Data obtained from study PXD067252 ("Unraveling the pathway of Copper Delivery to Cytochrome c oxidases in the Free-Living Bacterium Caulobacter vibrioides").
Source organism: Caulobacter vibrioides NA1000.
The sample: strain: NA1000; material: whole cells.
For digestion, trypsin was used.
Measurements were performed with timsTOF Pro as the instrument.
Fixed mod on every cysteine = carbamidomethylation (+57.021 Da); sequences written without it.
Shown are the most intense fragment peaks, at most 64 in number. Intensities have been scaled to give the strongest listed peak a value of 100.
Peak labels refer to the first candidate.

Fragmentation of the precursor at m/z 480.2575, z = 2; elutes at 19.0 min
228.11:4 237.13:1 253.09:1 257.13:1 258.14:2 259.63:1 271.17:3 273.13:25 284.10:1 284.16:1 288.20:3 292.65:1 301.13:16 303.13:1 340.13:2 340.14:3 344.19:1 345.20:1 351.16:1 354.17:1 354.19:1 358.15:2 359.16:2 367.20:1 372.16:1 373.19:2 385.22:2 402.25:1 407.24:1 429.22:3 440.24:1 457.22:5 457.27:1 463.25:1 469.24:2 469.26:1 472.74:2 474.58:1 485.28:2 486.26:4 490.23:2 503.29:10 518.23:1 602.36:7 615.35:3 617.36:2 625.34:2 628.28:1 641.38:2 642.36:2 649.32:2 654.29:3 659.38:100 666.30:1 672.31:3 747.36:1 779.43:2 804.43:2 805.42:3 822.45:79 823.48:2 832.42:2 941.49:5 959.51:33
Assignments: y2-NH3+ 271.17; a2+ 273.13; y2+ 288.20; b2+ 301.13; b3-H2O+ 340.14; b3+ 358.15; y3-NH3+ 385.22; y3+ 402.25; a4+ 429.22; b4+ 457.22; y4-H2O+ 485.28; y4-NH3+ 486.26; y4+ 503.29; y5+ 602.36; y6-H2O+ 641.38; y6-NH3+ 642.36; b6-H2O+ 654.29; y6+ 659.38; b6+ 672.31; y7-H2O+ 804.43; y7-NH3+ 805.42; y7+ 822.45; precursor+ 959.51
Top candidate: HYGVTNLR, 0.99
PTMs: none
Mass error: +2.1 ppm
Cleavages seen: 6 of 7
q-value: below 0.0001
Protein's organism: Caulobacter vibrioides